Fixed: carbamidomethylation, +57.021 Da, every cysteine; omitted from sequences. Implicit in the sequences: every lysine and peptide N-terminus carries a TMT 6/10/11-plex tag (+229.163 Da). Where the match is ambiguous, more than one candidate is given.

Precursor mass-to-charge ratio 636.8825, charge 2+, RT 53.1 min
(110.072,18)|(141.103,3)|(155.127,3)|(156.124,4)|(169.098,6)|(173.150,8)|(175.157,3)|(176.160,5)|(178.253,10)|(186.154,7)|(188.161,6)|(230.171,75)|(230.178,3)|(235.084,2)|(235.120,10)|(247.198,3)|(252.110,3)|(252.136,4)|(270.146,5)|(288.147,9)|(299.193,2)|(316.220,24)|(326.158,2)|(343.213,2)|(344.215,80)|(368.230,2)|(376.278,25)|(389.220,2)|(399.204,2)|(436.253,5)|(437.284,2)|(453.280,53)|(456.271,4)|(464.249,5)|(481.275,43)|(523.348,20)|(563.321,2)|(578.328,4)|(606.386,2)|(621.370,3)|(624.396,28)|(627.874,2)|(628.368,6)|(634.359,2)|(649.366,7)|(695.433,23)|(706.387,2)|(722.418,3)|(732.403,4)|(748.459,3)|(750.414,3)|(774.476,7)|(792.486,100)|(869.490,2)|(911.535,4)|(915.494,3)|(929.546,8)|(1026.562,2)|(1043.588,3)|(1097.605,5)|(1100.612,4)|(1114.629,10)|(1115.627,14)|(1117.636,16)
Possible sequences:
  NHPATFK (prob. 99%)
PTMs: only the fixed ones
Calculated mass: 1271.7392 Da
Mass error: +8.8 ppm
Bond coverage: 6 of 6
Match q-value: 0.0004
Protein match: DEAD/DEAH box helicase domain protein (Dhaf_0631, B8FV51)
Position in protein: 143-149
Species: Desulfitobacterium hafniense
Neutral mass: 1271.750 Da
Identified fragments: 376.278 is y1 +K; 523.348 is y2 +F; 624.396 is y3 +T; 695.433 is y4 +A; 792.486 is y5 +P; 929.546 is y6 +H; 344.215 is b1 +N; 481.275 is b2 +H; 578.328 is b3 +P; 649.366 is b4 +A; 750.414 is b5 +T; 606.386 is y3-H2O; 774.476 is y5-H2O; 911.535 is y6-H2O; 456.271 is y6-H2O^2+; 464.249 is b2-NH3; 732.403 is b5-H2O; 316.220 is a1; 453.280 is a2; 621.370 is a4; 722.418 is a5; 627.874 is precursor-H2O^2+; 628.368 is precursor-NH3^2+; 141.103 is int. PA-CO; 169.098 is int. PA; 235.120 is int. HP; 252.136 is int. PAT-H2O; 270.146 is int. PAT; 110.072 is imm H; 230.171 is tag ion

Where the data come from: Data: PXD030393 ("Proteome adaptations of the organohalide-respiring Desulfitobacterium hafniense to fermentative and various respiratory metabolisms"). The sample was obtained from Desulfitobacterium hafniense DCB-2. Experimental condition: strain: DCB-2; material: cells; extract: OFF-Gel peptide fraction; fraction: 12. Cleavage enzyme: trypsin. The mass spectrometer used was Orbitrap Fusion Lumos, with HCD as the fragmentation method.